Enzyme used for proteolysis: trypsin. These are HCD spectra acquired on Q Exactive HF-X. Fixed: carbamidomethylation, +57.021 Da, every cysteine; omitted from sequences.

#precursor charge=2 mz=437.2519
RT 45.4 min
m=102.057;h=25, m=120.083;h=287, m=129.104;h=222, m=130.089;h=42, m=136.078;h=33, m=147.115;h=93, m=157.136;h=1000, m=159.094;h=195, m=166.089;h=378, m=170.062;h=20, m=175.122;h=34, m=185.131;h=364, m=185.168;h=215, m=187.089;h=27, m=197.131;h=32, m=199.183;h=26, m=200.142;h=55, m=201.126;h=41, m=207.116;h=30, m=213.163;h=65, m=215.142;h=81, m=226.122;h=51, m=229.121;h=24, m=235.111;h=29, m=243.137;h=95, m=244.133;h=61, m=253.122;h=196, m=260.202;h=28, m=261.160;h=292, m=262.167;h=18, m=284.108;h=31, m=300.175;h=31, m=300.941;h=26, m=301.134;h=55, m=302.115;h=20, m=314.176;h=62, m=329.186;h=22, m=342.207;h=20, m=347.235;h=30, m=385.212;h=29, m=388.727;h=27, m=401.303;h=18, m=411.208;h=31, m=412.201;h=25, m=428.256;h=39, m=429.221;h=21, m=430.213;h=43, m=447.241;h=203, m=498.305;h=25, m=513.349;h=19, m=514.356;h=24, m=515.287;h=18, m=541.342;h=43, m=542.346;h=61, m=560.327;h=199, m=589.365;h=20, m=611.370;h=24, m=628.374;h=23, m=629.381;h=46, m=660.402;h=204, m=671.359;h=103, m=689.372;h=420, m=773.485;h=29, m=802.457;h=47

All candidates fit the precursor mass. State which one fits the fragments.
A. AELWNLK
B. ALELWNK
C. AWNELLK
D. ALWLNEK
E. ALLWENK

ALELWNK, listed as B.

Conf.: confident
Fragment ions: 147.115 y1; 261.160 y2; 447.241 y3; 560.327 y4; 689.372 y5; 802.457 y6; 185.131 b2; 314.176 b3; 129.104 y1-18; 130.089 y1-17; 244.133 y2-17; 430.213 y3-17; 671.359 y5-18; 157.136 a2; 215.142 int LE-28; 243.137 int LE; 300.175 int LW; 301.134 int WN; 411.208 int ELW-18; 429.221 int ELW; 102.057 imm(E); 159.094 imm(W)
Another precursor seems to contribute: VIALESLK, charge 2, m/z 436.78; its peaks: 213.163 b2; 260.202 y2; 347.235 y3; 589.365 y5; 660.402 y6; 773.485 y7